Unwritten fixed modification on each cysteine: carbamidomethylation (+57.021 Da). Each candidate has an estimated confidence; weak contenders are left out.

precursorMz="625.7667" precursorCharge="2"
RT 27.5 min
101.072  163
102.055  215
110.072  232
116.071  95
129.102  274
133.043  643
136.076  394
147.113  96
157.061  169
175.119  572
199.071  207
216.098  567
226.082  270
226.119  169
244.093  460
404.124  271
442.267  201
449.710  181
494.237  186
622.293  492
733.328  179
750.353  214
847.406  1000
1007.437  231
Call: NECPQGAGFDR [confident, 99%]
PTMs: only the fixed ones | Error: +3.4 ppm | Bonds covered: 6 of 10 | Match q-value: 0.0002 | Protein: Neutrophil cytosol factor 4 (NCF4, A0A3Q2HP23) | Position in protein: 236-246 | Species: Equus caballus | Measured neutral mass: 1249.519 Da
Labelled peaks:
y1: 175.119
y4: 494.237
y6: 622.293
y7: 750.353
y8: 847.406
y9: 1007.437
b2: 244.093
b3: 404.124
y7-NH3: 733.328
b2-H2O: 226.082
a2: 216.098
internal PQ: 226.119
immonium Q: 101.072
immonium E: 102.055
immonium C(cam): 133.043

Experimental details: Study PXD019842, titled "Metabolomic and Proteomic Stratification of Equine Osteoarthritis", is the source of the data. Organism(s): Equus caballus. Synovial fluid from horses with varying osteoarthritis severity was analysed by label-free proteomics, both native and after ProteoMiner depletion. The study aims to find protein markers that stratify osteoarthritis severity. Enzymatic digestion was performed using trypsin. The spectra were recorded on Q Exactive.